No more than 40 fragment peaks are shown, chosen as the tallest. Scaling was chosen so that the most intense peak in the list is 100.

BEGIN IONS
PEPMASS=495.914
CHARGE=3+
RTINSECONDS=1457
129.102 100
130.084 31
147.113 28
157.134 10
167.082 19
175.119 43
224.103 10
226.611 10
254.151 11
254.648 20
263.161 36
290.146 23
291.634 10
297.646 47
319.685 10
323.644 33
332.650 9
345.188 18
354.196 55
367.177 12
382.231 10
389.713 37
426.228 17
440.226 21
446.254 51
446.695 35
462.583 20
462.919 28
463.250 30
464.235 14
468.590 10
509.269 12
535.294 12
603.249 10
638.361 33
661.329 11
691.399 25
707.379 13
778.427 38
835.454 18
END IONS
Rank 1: KQNS(+79.97)LGSSDTLKK
Reliability: good
Modified residues: phosphorylation on S4
Chemical formula: C58H105N18O25P
Calculated mass: 1484.7236 Da
Explained intensity: 34%
Cleavages seen: 4 of 12
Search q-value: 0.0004
Protein: Lysosomal-trafficking regulator (LYST, Q99698)
Residues: 2146-2158
Neutral mass: 1484.720 Da
Residues whose order the peaks leave open: K1-L5, S8-K12
Explained peaks:
ion	m/z
y1	147.113
y6	691.399
y7	778.427
y7^2+	389.713
y8	835.454
y1-18	129.102
y1-17	130.084
b4-98	440.226
parent-98^3+	463.250

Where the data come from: Sample from Homo sapiens. Sample conditions: material: cancer cell line. The proteins were cleaved with trypsin. Note that the instrument was Q Exactive Plus.